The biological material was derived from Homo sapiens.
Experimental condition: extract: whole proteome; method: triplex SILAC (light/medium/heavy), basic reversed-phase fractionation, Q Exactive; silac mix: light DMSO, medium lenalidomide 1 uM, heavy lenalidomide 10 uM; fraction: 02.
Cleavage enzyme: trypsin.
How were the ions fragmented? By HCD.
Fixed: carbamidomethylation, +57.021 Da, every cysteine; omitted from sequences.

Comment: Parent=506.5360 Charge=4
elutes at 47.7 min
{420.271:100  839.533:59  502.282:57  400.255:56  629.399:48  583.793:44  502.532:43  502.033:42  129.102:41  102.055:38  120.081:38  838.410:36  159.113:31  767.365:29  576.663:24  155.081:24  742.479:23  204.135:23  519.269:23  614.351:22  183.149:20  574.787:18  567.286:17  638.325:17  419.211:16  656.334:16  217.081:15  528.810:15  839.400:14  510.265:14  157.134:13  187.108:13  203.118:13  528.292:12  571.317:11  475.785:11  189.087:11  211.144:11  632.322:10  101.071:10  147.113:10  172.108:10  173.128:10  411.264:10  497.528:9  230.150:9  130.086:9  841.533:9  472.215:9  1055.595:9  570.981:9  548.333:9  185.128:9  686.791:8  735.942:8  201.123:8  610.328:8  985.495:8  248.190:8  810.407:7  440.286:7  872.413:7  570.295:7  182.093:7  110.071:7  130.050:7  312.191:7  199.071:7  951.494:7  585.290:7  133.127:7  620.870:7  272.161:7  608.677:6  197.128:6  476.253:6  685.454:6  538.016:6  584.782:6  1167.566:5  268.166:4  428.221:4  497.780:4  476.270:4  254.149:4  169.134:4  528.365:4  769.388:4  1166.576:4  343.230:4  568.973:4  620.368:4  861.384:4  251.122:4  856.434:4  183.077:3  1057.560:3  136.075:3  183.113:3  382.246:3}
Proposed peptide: QALDRAEALSEPLTKPVGK - secure
Modifications: none
Molecular formula: C88H151N25O29
Mass error: +1.9 ppm
Explained intensity: 71%
Bond coverage: 10 of 18
Precursor neutral mass: 2022.115 Da
Peak assignments:
147.113: y1
204.135: y2
400.255: y4
629.399: y6
742.479: y7
839.533: y8
420.271: y8^2+
1055.595: y10
620.368: y12^2+
570.981: y16^3+
608.677: y17^3+
129.102: y1-H2O
130.086: y1-NH3
187.108: y2-NH3
382.246: y4-H2O
411.264: y8-H2O^2+
475.785: y9-H2O^2+
182.093: b2-H2O
183.077: b2-NH3
567.286: b5-NH3
638.325: b6-NH3
767.365: b7-NH3
838.410: b8-NH3
419.211: b8-H2O^2+
951.494: b9-NH3
476.253: b9-NH3^2+
519.269: b10-H2O^2+
1166.576: b11-H2O
1167.566: b11-NH3
583.793: b11-H2O^2+
632.322: b12-H2O^2+
101.071: a1
172.108: a2
502.033: precursor-H2O^4+
502.282: precursor-NH3^4+
157.134: int AL-CO
169.134: int PV-CO
173.128: int LS-CO
183.113: int LS-H2O
183.149: int PL-CO
185.128: int AL
189.087: int SE-CO
197.128: int PV
199.071: int SE-H2O
201.123: int LS
211.144: int PL
217.081: int SE
230.150: int TK
254.149: int PVG
272.161: int ALS
312.191: int PLT
343.230: int LTK
440.286: int PLTK
472.215: int DRAE
102.055: E immonium
502.532: precursor-NH3^4+ 13C
571.317: y16^3+ 13C